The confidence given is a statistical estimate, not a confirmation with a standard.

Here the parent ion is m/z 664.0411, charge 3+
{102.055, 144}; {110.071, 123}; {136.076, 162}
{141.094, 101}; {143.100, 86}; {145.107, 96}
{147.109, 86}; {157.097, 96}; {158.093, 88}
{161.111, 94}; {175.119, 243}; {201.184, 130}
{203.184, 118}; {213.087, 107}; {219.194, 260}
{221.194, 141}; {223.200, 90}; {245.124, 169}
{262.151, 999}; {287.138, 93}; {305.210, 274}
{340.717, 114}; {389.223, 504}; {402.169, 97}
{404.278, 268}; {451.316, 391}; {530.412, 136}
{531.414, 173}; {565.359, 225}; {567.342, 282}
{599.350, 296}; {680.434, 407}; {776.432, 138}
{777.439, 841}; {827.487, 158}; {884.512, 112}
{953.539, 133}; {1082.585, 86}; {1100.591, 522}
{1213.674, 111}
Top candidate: [iTRAQ8plex]-VYLFGSELPDNK[iTRAQ8plex] - secure, 99%
Molecular formula: C78[13C]14H144N20[15N]2O26
Explained intensity: 50%
Taxon: Phaeodactylum tricornutum
Neutral mass: 1989.101 Da
Order taken from the database: L3-F4, S6-E7, P9-D10
Matched peaks:
{102.055, 144} "imm(E)"; {110.071, 123} "unknown"; {136.076, 162} "imm(Y)"
{141.094, 101} "unknown"; {143.100, 86} "unknown"; {145.107, 96} "unknown"
{147.109, 86} "unknown"; {157.097, 96} "unknown"; {158.093, 88} "unknown"
{161.111, 94} "unknown"; {175.119, 243} "unknown"; {201.184, 130} "unknown"
{203.184, 118} "unknown"; {213.087, 107} "int PD"; {219.194, 260} "unknown"
{221.194, 141} "unknown"; {223.200, 90} "unknown"; {245.124, 169} "unknown"
{262.151, 999} "unknown"; {287.138, 93} "unknown"; {305.210, 274} "tag ion"
{340.717, 114} "unknown"; {389.223, 504} "y4(2+)"; {402.169, 97} "unknown"
{404.278, 268} "b1"; {451.316, 391} "y1"; {530.412, 136} "unknown"
{531.414, 173} "unknown"; {565.359, 225} "y2"; {567.342, 282} "b2"
{599.350, 296} "unknown"; {680.434, 407} "unknown"; {776.432, 138} "unknown"
{777.439, 841} "y4"; {827.487, 158} "b4"; {884.512, 112} "b5"
{953.539, 133} "b6-H2O"; {1082.585, 86} "b7-H2O"; {1100.591, 522} "b7"
{1213.674, 111} "b8"

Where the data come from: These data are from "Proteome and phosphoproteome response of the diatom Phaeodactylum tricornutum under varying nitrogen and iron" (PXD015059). The sample originates from Phaeodactylum tricornutum. Sample details: material: cells. Proteins were cut into peptides with trypsin. Instrument = LTQ Orbitrap Velos.